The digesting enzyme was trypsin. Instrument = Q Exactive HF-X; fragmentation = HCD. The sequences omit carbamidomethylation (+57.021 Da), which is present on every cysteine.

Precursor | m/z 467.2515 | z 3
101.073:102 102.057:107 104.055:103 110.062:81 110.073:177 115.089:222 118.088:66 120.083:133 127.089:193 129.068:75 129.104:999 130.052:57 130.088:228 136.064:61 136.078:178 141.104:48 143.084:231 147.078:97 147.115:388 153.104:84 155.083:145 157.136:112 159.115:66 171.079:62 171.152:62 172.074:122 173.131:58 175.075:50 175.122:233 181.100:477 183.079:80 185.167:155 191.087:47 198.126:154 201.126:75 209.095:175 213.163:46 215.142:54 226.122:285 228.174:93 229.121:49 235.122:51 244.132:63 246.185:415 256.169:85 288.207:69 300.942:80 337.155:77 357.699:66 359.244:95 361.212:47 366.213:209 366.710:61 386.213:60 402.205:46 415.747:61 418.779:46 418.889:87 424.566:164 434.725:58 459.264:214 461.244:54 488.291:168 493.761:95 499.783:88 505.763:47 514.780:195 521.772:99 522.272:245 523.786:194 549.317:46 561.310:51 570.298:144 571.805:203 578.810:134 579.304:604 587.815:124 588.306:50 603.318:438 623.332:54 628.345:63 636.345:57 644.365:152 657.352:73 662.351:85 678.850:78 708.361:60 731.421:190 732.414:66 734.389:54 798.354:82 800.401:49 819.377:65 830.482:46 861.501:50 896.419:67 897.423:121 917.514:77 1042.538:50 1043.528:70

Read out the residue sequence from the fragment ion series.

The precursor appears at m/z 467.2515 with charge 3+; its neutral mass is 1398.733 Da.

The y ions, taken from the C-terminus, build up from water plus a proton (19.018):
y1 175.122: +156.104 = R
y2 288.207: +113.085 = L/I
y3 359.244: +71.037 = A
y4 488.291: +129.047 = E
y5 603.318: +115.027 = D
y6 731.421: +128.103 = K
y7 830.482: +99.061 = V
y8 917.514: +87.032 = S
Remainder from the last y ion to MH+: 482.23 = a gap, left open

b ladder from the N-terminus, baseline proton = 1.007:
b? 155.083: +154.076 = perhaps G + P (order unknown)
b? 226.122: +71.039 = A

From b 226.122, y 917.514 and the neutral mass: 257.11 = perhaps A + W, or E + Q (order unknown)

Sequence with mass gaps: {154.076}A{257.11}SVKDEALR. Any L could be I.

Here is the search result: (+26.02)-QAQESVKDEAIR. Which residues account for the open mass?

- (+26.02)-Q: calculated 154.074, observed 154.076
- QE: calculated 257.101, observed 257.11
Calculated mass 1398.710 Da; observed 1398.733 Da.

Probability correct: 85%
Peak annotations:
101.073: imm(Q)
102.057: imm(E)
127.089: a1
155.083: b1
175.122: y1
198.126: a2
209.095: b2-NH3
226.122: b2
288.207: y2
337.155: b3-NH3
357.699: y6-NH3^2+
359.244: y3
366.213: y6^2+
415.747: y7^2+
459.264: y8^2+
461.244: precursor-H2O^3+
488.291: y4
514.780: y9-H2O^2+
523.786: y9^2+
578.810: y10-H2O^2+
579.304: y10-NH3^2+
587.815: y10^2+
603.318: y5
623.332: y11^2+
731.421: y6
830.482: y7
917.514: y8